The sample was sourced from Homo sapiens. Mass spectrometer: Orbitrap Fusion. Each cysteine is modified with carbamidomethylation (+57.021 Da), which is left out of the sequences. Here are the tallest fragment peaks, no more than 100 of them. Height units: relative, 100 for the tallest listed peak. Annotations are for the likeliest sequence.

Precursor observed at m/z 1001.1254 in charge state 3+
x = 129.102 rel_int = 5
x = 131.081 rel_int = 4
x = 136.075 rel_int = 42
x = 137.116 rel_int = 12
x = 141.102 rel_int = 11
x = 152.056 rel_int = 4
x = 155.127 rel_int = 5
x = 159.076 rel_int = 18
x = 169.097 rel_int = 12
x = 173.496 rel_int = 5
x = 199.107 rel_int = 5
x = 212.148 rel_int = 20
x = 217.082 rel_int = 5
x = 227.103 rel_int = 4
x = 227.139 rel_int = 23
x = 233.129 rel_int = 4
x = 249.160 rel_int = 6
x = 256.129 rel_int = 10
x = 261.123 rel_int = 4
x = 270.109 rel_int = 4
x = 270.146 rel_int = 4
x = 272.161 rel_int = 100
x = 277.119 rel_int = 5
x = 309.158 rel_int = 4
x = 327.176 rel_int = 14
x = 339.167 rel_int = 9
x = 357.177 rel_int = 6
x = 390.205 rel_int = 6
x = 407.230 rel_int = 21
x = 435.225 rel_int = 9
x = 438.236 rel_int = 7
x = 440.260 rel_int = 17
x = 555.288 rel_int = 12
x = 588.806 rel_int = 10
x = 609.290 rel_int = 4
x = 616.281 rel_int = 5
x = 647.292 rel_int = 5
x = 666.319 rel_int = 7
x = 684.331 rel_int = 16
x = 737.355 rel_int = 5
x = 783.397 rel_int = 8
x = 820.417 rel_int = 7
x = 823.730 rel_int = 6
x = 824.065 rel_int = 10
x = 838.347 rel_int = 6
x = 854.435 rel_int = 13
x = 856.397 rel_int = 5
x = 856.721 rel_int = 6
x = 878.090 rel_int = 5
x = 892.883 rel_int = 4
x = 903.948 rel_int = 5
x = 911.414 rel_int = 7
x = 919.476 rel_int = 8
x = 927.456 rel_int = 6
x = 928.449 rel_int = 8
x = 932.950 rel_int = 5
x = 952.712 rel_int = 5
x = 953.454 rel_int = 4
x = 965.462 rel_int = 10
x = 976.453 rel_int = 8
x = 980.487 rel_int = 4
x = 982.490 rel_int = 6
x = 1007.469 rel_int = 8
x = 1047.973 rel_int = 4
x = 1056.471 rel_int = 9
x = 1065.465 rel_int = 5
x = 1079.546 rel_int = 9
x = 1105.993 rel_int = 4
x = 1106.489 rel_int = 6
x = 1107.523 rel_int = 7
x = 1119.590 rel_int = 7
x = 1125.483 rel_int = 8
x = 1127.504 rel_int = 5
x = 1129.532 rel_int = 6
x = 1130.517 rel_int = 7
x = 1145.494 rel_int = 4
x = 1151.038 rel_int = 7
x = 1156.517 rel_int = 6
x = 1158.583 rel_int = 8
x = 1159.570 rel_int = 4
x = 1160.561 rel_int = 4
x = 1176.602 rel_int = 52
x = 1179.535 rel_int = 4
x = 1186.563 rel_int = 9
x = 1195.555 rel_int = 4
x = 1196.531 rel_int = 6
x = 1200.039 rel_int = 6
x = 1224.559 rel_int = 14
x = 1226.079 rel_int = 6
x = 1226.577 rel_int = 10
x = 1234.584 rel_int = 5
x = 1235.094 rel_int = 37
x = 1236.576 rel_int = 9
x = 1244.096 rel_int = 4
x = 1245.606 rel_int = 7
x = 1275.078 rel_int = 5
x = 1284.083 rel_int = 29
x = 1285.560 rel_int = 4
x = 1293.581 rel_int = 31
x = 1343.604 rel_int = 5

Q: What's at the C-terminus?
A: It is lysine (K).

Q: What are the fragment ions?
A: a2 at 131.081, imm. Y at 136.075, y1-H2O at 137.116, int(PA-CO) at 141.102, y1 at 155.127, b2 at 159.076, int(PA) at 169.097, int(PT) at 199.107, y2 at 212.148, int(YP-CO) at 233.129, int(PAS) at 256.129, int(YP) at 261.123, b3 at 272.161, y3 at 327.176, int(PAST) at 357.177, a4 at 407.230, b4 at 435.225, y4 at 440.260, y5 at 555.288, y11++ at 588.806, int(PTR(+10)ED) at 609.290, int(PASTVC) at 616.281, y6-H2O at 666.319, y6 at 684.331, y7 at 783.397, y8 at 854.435, y17-H3PO4++ at 927.456, y9-NH3 at 965.462, y17++ at 976.453, y9 at 982.490, y18-H3PO4++ at 1007.469, y18++ at 1056.471, b19-H2O++ at 1065.465, y10 at 1079.546, y19++ at 1105.993, y19++ iso1 at 1106.489, y20-H3PO4++ at 1107.523, b11-H2O at 1129.532, b11-H2O iso1 at 1130.517, y20++ at 1156.517, y11-H2O at 1158.583, y11-NH3 at 1159.570, y11-NH3 iso1 at 1160.561, y11 at 1176.602, y22-H3PO4++ at 1186.563, y21++ at 1200.039, y23-H3PO4++ at 1235.094, y23-H2O++ at 1275.078, y23++ at 1284.083, y12 at 1343.604

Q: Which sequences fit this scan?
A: {"TGLYPASTVCPTR(+10)EDS(ph)PPQAVEDLDGK(+8)": "high"}

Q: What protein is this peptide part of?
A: Erythroid transcription factor (GATA1, P15976), residues 101 to 127.

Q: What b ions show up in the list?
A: b2, b3 and b4.

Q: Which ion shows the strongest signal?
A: m/z 272.161 represents b3, namely the first 3 residues (TGL), charge 1+.

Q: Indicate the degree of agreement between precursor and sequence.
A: Calculation gives m/z 1001.1254, hence an error of 0.0 ppm.